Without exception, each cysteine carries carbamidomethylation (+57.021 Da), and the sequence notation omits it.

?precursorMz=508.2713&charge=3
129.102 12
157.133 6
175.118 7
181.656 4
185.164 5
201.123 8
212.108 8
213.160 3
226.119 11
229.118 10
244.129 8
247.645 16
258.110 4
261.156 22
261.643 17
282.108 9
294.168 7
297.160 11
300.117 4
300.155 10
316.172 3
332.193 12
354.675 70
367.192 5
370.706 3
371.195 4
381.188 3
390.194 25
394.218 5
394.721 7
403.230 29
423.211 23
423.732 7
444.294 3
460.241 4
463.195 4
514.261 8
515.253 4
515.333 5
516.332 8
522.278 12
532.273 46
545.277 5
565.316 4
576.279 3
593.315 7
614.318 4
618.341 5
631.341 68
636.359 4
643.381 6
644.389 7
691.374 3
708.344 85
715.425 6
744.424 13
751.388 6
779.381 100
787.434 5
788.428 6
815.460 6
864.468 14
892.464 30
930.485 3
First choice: RHEVADAIVEAANK - 99%
Elemental formula: C64H107N21O22
Monoisotopic mass: 1521.7900 Da
Share of listed intensity explained: 81%
Bonds covered: 11 of 13
Protein match: GCN5-related N-acetyltransferase (Rv0730, I6XW38)
Species: Mycobacterium tuberculosis
Order not shown by the fragments: R1-H2, N13-K14
Fragment assignments: y1-H2O at 129.102, int(IV-CO) at 185.164, int(EV-CO) at 201.123, b3++ at 212.108, int(IV) at 213.160, int(EV) at 229.118, y2-NH3 at 244.129, int(ADA) at 258.110, y2 at 261.156, b4++ at 261.643, b2 at 294.168, b5++ at 297.160, int(EVA) at 300.155, y6++ at 316.172, y3 at 332.193, b6++ at 354.675, int(ADAI) at 371.195, b7-H2O++ at 381.188, b7++ at 390.194, y4 at 403.230, b3 at 423.211, y5-H2O at 514.261, b4 at 522.278, y5 at 532.273, b5 at 593.315, y6-NH3 at 614.318, y6 at 631.341, b6 at 708.344, y7 at 744.424, a7 at 751.388, b7 at 779.381, y8 at 815.460, a8 at 864.468, b8 at 892.464, y9 at 930.485

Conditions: Origin (species): Mycobacterium tuberculosis H37Rv. Enzyme used for proteolysis: trypsin. These spectra were measured on Orbitrap Eclipse.